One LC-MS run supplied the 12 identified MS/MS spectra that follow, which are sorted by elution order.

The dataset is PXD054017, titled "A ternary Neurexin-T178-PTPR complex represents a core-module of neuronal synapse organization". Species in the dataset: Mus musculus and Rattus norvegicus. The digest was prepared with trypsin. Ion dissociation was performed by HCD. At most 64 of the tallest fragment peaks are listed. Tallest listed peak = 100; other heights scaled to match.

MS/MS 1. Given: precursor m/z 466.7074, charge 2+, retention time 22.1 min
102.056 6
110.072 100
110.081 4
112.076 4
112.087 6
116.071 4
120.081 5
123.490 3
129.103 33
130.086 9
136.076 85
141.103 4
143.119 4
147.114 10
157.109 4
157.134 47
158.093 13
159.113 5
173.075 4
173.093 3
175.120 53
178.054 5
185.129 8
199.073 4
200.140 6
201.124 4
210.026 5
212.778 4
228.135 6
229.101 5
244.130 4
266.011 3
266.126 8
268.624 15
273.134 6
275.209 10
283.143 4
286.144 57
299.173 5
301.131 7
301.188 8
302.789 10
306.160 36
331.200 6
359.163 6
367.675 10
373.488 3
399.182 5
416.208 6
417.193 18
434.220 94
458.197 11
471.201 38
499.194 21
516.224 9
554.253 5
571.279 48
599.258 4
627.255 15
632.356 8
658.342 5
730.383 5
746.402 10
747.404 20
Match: (-17.03)-QSYHQMR
Estimated confidence: 98%
Elemental formula: C39H57N13O12S; Backbone bonds with an ion: 5 of 6
Peak assignments: immonium H (110.072), immonium R-NH3 (112.087), immonium Y (136.076), y(1)-H2O (157.109), y(1)-NH3 (158.093), y(1) (175.120), b(2) (199.073), internal HQ (266.126), internal YH-CO (273.134), y(4)^2 (286.144), internal YH (301.131), y(2) (306.160), y(5)-NH3^2 (359.163), y(5)^2 (367.675), y(3)-H2O (416.208), y(3)-NH3 (417.193), y(3) (434.220), prec-NH3^2 (458.197), a(4) (471.201), b(4) (499.194), internal SYHQ (516.224), y(4)-NH3 (554.253), y(4) (571.279), a(5) (599.258), b(5) (627.255)

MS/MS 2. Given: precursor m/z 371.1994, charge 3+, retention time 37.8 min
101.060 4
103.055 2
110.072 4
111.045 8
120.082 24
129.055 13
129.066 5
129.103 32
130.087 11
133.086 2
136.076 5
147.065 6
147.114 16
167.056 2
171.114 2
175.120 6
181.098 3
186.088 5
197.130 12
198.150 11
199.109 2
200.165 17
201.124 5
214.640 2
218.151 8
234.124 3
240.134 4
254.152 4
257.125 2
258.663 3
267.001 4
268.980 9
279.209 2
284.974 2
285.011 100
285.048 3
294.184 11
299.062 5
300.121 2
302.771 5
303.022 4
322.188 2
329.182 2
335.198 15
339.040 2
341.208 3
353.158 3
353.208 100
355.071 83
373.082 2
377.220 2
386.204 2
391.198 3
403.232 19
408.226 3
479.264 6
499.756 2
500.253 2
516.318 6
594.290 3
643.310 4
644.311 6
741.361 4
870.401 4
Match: IKEFDANFK
Estimated confidence: 90%
Elemental formula: C52H78N12O15; Backbone bonds with an ion: 8 of 8; Source protein: Large ribosomal subunit protein mL45 (Mrpl45, A0A8I5ZTB9); Location: 125-133
Peak assignments: immonium F (120.082), y(1)-H2O (129.103), y(1)-NH3 (130.087), y(1) (147.114), y(4)^2 (240.134), y(2) (294.184), y(3)-NH3 (391.198), y(3) (408.226), y(4) (479.264), y(8)^2 (499.756), y(8)^2+i (500.253), y(5) (594.290), y(6) (741.361), y(7) (870.401)

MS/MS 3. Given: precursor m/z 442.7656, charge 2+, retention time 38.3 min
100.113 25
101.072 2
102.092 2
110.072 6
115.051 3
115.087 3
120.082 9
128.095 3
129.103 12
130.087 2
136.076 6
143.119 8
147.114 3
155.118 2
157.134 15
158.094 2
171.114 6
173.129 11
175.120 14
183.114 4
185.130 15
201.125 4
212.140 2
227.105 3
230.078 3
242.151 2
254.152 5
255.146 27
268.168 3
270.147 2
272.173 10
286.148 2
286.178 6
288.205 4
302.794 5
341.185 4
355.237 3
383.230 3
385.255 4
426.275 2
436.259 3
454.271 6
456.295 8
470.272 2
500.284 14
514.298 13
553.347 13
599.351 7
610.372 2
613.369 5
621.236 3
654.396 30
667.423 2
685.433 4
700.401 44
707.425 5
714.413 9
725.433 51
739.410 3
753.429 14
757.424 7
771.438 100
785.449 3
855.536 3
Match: AITVDPIR
Estimated confidence: 95%
Elemental formula: C39H69N11O12; Backbone bonds with an ion: 6 of 7
Peak assignments: a(2) (157.134), y(1)-NH3 (158.094), y(1) (175.120), b(2) (185.130), b(3)-H2O (268.168), b(3) (286.178), y(2) (288.205), y(3) (385.255), y(4) (500.284), y(5) (599.351), y(6) (700.401)

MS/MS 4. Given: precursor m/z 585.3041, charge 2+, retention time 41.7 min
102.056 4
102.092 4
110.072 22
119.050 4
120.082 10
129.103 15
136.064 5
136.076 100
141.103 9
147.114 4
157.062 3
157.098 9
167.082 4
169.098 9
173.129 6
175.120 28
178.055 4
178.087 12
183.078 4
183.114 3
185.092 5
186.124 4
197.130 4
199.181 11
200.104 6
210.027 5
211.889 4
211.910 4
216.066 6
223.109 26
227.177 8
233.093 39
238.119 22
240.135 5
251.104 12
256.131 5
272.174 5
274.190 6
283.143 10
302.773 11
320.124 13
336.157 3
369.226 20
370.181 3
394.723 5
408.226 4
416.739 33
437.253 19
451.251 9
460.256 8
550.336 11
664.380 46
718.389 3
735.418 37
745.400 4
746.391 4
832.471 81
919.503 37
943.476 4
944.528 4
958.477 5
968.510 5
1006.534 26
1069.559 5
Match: YSSPANLYVR
Estimated confidence: 99%
Elemental formula: C53H80N14O16; Backbone bonds with an ion: 9 of 9
Peak assignments: immonium Y (136.076), internal PA-CO (141.103), internal SP-CO (157.098), internal SP-H2O (167.082), internal PA (169.098), y(1) (175.120), internal SP (185.092), a(2) (223.109), b(2)-H2O (233.093), internal SPA-H2O (238.119), b(2) (251.104), internal SPA (256.131), y(2) (274.190), internal PAN (283.143), b(3)-H2O (320.124), y(7)-NH3^2 (408.226), y(7)^2 (416.739), y(3) (437.253), y(8)-H2O^2 (451.251), y(8)^2 (460.256), y(4) (550.336), y(5) (664.380), y(6)-NH3 (718.389), y(6) (735.418), y(7) (832.471), y(8) (919.503), y(9) (1006.534)

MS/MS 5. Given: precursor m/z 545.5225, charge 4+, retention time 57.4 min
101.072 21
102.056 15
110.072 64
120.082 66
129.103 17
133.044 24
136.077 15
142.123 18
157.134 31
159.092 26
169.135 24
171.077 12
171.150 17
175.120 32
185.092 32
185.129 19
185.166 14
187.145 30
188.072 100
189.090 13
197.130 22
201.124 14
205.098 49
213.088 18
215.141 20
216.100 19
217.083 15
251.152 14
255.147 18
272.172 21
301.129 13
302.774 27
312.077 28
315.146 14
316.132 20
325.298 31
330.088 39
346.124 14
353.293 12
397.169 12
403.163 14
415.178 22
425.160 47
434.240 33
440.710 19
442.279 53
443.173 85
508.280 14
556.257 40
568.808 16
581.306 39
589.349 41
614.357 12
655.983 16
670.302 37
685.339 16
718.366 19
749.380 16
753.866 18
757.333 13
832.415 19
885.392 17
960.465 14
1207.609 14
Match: ITSEELHYFVQNHFTSAR
Estimated confidence: 99%
Elemental formula: C98H143N27O30; Backbone bonds with an ion: 9 of 17
Peak assignments: immonium Q (101.072), immonium E (102.056), immonium H (110.072), immonium F (120.082), immonium Y (136.077), y(1) (175.120), a(2) (187.145), b(2)-H2O (197.130), b(2) (215.141), internal SEE (346.124), y(4) (434.240), y(5) (581.306), y(11)^2 (685.339), y(6) (718.366), y(12)^2 (753.866), y(7) (832.415), y(8) (960.465)
Another precursor seems to contribute: DPPVVDC(+57.02)TC(+57.02)FGLPR, 3+, precursor 544.92. Ions: b(2) (213.088), y(2) (272.172), y(4) (442.279), b(5) (508.280), y(5) (589.349), y(6) (749.380)

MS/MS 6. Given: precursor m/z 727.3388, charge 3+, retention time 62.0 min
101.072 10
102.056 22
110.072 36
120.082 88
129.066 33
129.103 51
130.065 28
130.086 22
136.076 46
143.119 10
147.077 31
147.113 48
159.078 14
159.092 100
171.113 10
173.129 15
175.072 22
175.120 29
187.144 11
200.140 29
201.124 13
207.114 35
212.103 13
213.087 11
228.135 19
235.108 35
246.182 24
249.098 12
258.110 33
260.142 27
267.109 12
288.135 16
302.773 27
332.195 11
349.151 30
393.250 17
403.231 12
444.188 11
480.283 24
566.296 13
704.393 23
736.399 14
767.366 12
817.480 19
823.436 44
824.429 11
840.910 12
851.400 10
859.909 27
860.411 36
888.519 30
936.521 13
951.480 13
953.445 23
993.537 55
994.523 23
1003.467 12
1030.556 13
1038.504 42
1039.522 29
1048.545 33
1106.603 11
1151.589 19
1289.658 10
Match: SSTWWDEHLSEENVSFVK
Estimated confidence: 99%
Elemental formula: C98H138N24O33; Backbone bonds with an ion: 9 of 17
Peak assignments: immonium E (102.056), immonium H (110.072), immonium F (120.082), y(1)-H2O (129.103), y(1)-NH3 (130.086), a(2) (147.077), y(1) (147.113), immonium W (159.092), b(2) (175.072), y(2) (246.182), b(3)-H2O (258.110), y(3) (393.250), b(4)-H2O (444.188), y(4) (480.283), y(14)-NH3^2 (851.400), y(14)^2 (859.909), y(14)^2+i (860.411), y(8) (951.480), y(16)^2 (1003.467), y(9) (1038.504), y(10) (1151.589)

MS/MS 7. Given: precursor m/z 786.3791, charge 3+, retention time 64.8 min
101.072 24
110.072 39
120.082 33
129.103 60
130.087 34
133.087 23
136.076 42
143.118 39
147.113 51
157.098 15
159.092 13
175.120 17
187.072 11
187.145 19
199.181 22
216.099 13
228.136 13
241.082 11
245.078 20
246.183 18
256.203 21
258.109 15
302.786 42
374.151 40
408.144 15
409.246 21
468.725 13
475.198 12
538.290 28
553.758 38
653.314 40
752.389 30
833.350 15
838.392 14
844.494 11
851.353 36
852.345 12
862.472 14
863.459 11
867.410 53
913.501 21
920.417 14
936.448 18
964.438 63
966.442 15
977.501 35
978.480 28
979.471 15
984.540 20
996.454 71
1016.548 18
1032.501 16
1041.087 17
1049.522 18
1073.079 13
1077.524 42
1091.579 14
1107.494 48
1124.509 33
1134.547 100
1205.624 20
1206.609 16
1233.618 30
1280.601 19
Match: ADYDRETLLGVQEDVDEYVK
Estimated confidence: 99%
Elemental formula: C102H157N25O39; Backbone bonds with an ion: 14 of 19; Source protein: Reticulocalbin-2 (Rcn2, Q62703); Location: 40-59
Peak assignments: immonium Q (101.072), y(1)-H2O (129.103), y(1)-NH3 (130.087), immonium Y (136.076), y(1) (147.113), internal GV (157.098), b(2) (187.072), internal VQ (228.136), internal ED (245.078), y(2) (246.183), internal QE (258.109), internal DEY (408.144), y(3) (409.246), y(4) (538.290), y(9)-H2O^2 (553.758), y(5) (653.314), y(6) (752.389), b(7)-H2O (833.350), b(7) (851.353), y(7) (867.410), a(8) (936.448), b(8) (964.438), b(17)-NH3^2 (966.442), y(8) (996.454), a(9) (1049.522), b(9) (1077.524), y(9)-NH3 (1107.494), y(9) (1124.509), b(10) (1134.547), a(11) (1205.624), b(11) (1233.618), y(11) (1280.601)

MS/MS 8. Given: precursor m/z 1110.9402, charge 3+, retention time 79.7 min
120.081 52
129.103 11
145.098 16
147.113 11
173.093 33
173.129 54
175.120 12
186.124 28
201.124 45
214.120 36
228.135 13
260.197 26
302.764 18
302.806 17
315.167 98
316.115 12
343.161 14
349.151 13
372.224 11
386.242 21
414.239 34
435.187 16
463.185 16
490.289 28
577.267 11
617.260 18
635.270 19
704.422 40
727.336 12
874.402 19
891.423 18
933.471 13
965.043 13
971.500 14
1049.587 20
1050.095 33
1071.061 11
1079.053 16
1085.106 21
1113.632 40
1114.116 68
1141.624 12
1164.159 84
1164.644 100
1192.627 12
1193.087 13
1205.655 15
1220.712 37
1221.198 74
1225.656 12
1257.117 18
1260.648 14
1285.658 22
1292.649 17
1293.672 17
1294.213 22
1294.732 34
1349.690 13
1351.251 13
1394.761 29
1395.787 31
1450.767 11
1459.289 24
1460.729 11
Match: SLNVESNFITGAGILALVEALRENDTLTEIK
Estimated confidence: 99%
Elemental formula: C146H244N38O50; Backbone bonds with an ion: 15 of 30; Source protein: Tropomodulin-2 (Tmod2, P70566); Location: 258-288
Peak assignments: immonium F (120.081), y(1)-H2O (129.103), y(1) (147.113), a(2) (173.129), internal NV-CO (186.124), b(2) (201.124), internal NV (214.120), internal LN (228.135), y(2) (260.197), b(3) (315.167), internal NVE (343.161), internal SNF (349.151), a(4) (386.242), b(4) (414.239), y(4) (490.289), y(6) (704.422), b(7)-NH3 (727.336), b(8)-NH3 (874.402), b(8) (891.423), y(19)^2 (1049.587), y(19)^2+i (1050.095), y(20)^2 (1085.106), y(21)^2 (1113.632), y(22)^2 (1164.159), y(24)^2 (1294.213), y(25)^2 (1351.251), y(26)^2 (1394.761), y(27)-NH3^2 (1450.767), y(27)^2 (1459.289)

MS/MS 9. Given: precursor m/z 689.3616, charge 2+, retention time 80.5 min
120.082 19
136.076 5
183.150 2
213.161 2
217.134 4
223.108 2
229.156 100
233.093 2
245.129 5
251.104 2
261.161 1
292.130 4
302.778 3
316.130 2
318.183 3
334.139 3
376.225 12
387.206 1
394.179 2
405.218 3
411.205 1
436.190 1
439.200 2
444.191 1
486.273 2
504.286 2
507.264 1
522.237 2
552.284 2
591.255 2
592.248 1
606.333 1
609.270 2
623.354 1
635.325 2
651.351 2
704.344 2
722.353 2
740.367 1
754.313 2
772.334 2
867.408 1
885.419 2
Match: YSTFSGFLVFPL
Estimated confidence: 90%
Elemental formula: C70H96N12O17; Backbone bonds with an ion: 3 of 11
Peak assignments: immonium F (120.082), immonium Y (136.076), internal LV (213.161), internal FP-CO (217.134), a(2) (223.108), y(2) (229.156), b(2)-H2O (233.093), internal FP (245.129), b(2) (251.104), internal FL (261.161), internal FSG (292.130), internal GFL (318.183), b(3)-H2O (334.139), y(3) (376.225), internal FSGF (439.200), b(7)-H2O (772.334), b(8)-H2O (885.419)

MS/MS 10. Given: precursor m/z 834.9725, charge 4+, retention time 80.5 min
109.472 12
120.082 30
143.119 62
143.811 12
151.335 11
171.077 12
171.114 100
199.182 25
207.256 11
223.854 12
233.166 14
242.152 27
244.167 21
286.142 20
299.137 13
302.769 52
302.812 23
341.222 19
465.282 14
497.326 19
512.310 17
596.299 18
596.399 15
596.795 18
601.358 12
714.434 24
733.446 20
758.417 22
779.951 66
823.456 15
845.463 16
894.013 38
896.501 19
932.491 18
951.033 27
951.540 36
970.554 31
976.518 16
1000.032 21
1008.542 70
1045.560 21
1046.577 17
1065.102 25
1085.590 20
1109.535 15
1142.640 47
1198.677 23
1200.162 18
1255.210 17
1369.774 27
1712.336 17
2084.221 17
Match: VAASTGIDLLLLDDFKLVINDLTYHVRPPK
Estimated confidence: 90%
Elemental formula: C154H250N38O44; Backbone bonds with an ion: 12 of 29
Peak assignments: immonium F (120.082), a(2) (143.119), b(2) (171.114), b(3) (242.152), y(2) (244.167), internal GID (286.142), y(3) (341.222), y(4) (497.326), y(5) (596.399), y(6) (733.446), y(7) (896.501), y(16)^2 (970.554), y(18)^2 (1085.590), y(20)^2 (1198.677), y(21)^2 (1255.210)

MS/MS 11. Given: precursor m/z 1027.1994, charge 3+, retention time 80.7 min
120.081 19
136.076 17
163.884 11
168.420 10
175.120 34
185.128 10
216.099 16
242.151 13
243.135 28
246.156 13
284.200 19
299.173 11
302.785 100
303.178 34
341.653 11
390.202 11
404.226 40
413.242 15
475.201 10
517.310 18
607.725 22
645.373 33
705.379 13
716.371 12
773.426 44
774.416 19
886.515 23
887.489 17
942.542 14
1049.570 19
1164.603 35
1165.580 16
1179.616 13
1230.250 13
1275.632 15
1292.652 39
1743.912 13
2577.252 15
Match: GLLEFVDITATNNTNAIQDYLQQLTGAR
Estimated confidence: 99%
Elemental formula: C134H215N37O46; Backbone bonds with an ion: 15 of 27; Source protein: Glutaredoxin-1 (Glrx, Q9ESH6); Location: 41-68
Peak assignments: immonium F (120.081), immonium Y (136.076), y(1) (175.120), internal AI (185.128), internal TN (216.099), internal IQ (242.151), internal LE (243.135), y(2) (246.156), b(3) (284.200), internal NAI (299.173), y(3) (303.178), internal LEF (390.202), y(4) (404.226), b(4) (413.242), y(5) (517.310), y(6) (645.373), y(7) (773.426), b(7) (774.416), y(8) (886.515), b(8) (887.489), y(9) (1049.570), y(10) (1164.603), y(11)-NH3 (1275.632), y(11) (1292.652)

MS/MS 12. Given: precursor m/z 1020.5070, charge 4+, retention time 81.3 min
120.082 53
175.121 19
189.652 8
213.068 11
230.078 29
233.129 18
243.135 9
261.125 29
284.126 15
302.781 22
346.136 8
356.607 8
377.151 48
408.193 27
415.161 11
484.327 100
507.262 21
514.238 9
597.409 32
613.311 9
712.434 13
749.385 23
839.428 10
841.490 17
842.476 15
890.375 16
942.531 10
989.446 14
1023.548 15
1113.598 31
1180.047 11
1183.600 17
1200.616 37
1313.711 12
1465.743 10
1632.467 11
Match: NDFPGEMVVVDDLENTELPYFVLEISGNTEDIPLVR
Estimated confidence: 90%
Elemental formula: C182H280N42O62S; Backbone bonds with an ion: 13 of 35
Peak assignments: immonium F (120.082), y(1) (175.121), b(2) (230.078), internal PY-CO (233.129), internal LE (243.135), internal PY (261.125), internal PGE (284.126), b(3) (377.151), internal PYF (408.193), y(4) (484.327), internal PYFV (507.262), internal PGEMV (514.238), y(5) (597.409), y(6) (712.434), y(7) (841.490), b(8) (890.375), y(8) (942.531), b(9) (989.446), y(10) (1113.598), y(11)-NH3 (1183.600), y(11) (1200.616), y(12) (1313.711)